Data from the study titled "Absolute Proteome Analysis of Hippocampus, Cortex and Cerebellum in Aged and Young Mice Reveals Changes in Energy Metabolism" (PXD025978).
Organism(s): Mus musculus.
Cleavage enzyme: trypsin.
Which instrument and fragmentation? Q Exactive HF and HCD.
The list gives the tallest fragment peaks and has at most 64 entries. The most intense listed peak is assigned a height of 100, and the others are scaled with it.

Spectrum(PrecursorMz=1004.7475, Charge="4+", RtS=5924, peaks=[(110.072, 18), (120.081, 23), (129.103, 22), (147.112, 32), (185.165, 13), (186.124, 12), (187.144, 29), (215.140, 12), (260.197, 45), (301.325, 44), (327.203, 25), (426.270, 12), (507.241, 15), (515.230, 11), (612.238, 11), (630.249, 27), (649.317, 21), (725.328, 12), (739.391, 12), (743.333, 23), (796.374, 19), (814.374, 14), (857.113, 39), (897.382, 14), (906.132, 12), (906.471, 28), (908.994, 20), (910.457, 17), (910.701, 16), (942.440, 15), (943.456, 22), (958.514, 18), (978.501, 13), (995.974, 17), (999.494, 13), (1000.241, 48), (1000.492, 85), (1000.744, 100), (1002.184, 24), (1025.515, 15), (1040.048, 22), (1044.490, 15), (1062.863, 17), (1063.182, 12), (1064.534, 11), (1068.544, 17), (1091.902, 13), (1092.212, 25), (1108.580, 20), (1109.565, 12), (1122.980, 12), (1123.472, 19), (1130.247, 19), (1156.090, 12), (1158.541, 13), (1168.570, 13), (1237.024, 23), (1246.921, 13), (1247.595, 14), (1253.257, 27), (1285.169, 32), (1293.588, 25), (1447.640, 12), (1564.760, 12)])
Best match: ETFHDIAQAASEFPGAQHYVGGNAALIGQRFAANTDLK, 0.90
PTMs: none
Calculated monoisotopic mass: 4014.9613 Da
Precursor error: -0.1 ppm
Share of listed intensity explained: 58%
Bonds covered: 15 of 37
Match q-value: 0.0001
Source protein: ADP-dependent glucokinase (Adpgk, Q8VDL4)
Location: 137-174
Precursor neutral mass: 4014.961 Da
Order taken from the database: E1-F3, A10-E12, P14-Q17, G21-D36
Fragment annotation: H immonium at 110.07 | F immonium at 120.08 | y1-H2O at 129.10 | y1 at 147.11 | y2 at 260.20 | b9++ at 507.24 | b4 at 515.23 | b5-H2O at 612.24 | b5 at 630.25 | b6-H2O at 725.33 | y21+++ at 739.39 | b6 at 743.33 | b7-H2O at 796.37 | b7 at 814.37 | y25+++ at 857.11 | y26+++ at 906.13 | y26+++ iso1 at 906.47 | y18++ at 908.99 | y35++++ at 910.46 | y35++++ iso1 at 910.70 | b8 at 942.44 | y19++ at 958.51 | parent-H2O++++ at 1000.24 | parent-NH3++++ at 1000.49 | parent-NH3++++ iso1 at 1000.74 | y30+++ at 1025.52 | y20++ at 1040.05 | y32+++ at 1091.90 | y21++ at 1108.58 | y25++ at 1285.17 | b13 at 1447.64